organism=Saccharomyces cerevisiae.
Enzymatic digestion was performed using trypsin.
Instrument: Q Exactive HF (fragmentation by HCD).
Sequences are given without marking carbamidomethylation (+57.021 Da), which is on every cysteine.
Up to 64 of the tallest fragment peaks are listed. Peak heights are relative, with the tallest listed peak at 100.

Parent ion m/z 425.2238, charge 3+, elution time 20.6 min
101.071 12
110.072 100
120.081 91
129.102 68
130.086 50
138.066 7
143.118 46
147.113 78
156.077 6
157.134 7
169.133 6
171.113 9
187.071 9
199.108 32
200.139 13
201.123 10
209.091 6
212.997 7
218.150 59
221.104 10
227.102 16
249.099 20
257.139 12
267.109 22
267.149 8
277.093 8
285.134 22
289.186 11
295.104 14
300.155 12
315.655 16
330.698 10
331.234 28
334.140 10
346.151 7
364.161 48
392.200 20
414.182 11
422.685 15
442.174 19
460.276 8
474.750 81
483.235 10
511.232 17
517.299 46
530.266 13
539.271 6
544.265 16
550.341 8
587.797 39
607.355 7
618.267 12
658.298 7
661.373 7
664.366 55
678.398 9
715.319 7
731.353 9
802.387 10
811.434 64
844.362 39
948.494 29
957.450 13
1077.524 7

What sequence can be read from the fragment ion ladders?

Precursor: m/z 425.2238; charge: 3+; neutral mass: 1272.650 Da.

For the y series, read from the C-terminus and start from water plus a proton (19.018):
y1 147.113: +128.095 = K
y2 218.150: +71.037 = A
y3 331.234: +113.084 = L/I
y4 460.276: +129.042 = E
y5 517.299: +57.023 = G
y6 664.366: +147.067 = F
y7 811.434: +147.068 = F
y8 948.494: +137.060 = H
End of the y ladder to MH+: 325.16 = a gap (residues unknown)

Result: {325.16}HFFGELAK, incomplete where a mass is shown. L = Leu or Ile.

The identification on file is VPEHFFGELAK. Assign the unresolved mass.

325.16 Da is VPE, whose residues add up to 325.164.
Peptide mass: 1272.650 Da (calculated).

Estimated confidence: 99%
Peak annotations: 110.072 imm(H), 120.081 imm(F), 129.102 y1-H2O, 130.086 y1-NH3, 147.113 y1, 169.133 a2, 187.071 internal GE, 199.108 internal PE-CO, 200.139 y2-H2O, 201.123 y2-NH3, 209.091 internal PE-H2O, 218.150 y2, 227.102 internal PE, 249.099 internal EH-H2O, 257.139 internal HF-CO, 267.109 internal EH, 285.134 internal HF, 300.155 internal GEL, 331.234 y3, 334.140 internal FGE, 346.151 internal PEH-H2O, 364.161 internal PEH, 392.200 y10^3+, 460.276 y4, 474.750 y8^2+, 511.232 internal PEHF, 517.299 y5, 530.266 y9-H2O^2+, 539.271 y9^2+, 587.797 y10^2+, 658.298 internal PEHFF, 664.366 y6, 715.319 internal PEHFFG, 811.434 y7, 948.494 y8